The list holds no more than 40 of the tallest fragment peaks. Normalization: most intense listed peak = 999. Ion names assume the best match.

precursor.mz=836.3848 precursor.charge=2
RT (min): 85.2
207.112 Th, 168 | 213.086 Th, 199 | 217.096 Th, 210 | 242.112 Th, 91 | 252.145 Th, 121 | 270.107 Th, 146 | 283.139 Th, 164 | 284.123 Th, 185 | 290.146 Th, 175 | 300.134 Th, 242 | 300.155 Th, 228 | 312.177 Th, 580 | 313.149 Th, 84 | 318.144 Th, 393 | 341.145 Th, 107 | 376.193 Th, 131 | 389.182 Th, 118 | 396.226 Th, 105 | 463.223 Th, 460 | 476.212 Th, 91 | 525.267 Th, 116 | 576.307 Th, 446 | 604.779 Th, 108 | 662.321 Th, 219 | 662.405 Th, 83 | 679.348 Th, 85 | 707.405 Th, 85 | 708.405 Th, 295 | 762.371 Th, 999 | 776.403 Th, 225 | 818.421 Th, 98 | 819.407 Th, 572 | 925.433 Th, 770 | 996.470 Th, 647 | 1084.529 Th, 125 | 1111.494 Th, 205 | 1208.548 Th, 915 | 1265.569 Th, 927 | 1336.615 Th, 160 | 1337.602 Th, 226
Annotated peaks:
y4	376.193
y5 +S	463.223
y6 +I	576.307
y8 +GE	762.371
y9 +Y	925.433
y10 +A	996.470
y11 +D	1111.494
y12 +P	1208.548
y12++	604.779
y13 +G	1265.569
y14 +A	1336.615
b2-H2O	217.096
b3-H2O	318.144
b4-H2O	389.182
a2	207.112
int. PD	213.086
int. GPD	270.107
int. PDA	284.123
int. GEI	300.155
int. AGPD	341.145
Proposed peptides: {"FSTAGPDAYGEISGSGR": "almost certain"}
Modified residues: none
Protein match: SbsA Ig-like domain-containing protein (CT2013, Q8KAY5)
Protein positions: 455-471
Organism: Chlorobaculum tepidum
Precursor neutral mass: 1670.755 Da
Stretches of unproven order: F1-T3, G10-E11, G14-R17

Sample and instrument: Organism(s): Chlorobaculum tepidum TLS. The sample: material: whole cell lysate; time: 40 hours post incubation. Enzymatic digestion was performed using trypsin. Dissociation method: HCD.